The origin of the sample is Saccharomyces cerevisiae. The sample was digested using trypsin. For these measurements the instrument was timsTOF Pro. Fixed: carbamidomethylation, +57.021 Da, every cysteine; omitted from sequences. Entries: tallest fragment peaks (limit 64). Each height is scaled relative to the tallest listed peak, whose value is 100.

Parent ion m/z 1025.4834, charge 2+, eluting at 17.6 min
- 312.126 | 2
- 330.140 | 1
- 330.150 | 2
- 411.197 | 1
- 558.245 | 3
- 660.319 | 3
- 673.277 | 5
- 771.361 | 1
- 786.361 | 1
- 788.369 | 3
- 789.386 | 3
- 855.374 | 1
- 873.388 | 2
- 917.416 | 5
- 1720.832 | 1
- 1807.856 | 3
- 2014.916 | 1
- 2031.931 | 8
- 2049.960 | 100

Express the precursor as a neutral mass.
2048.952 Da, which is the difference m/z − 1.00728 multiplied by 2.

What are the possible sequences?
1. NQSVEDLSFLEQGYQHR - 0.99

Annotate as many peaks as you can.
  2049.960 precursor
  673.277 b6
  917.416 y7
  660.319 y5
  1807.856 y15
  558.245 b5
  788.369 y6
  873.388 b8
  312.126 b3-H2O
  330.140 b3
  855.374 b8-H2O
  786.361 b7
  411.197 b4-H2O
  1720.832 y14
  771.361 y6-NH3

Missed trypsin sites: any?
Count: 0.

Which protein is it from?
V-type proton ATPase subunit a, Golgi isoform (STV1, P37296), residues 221 to 237.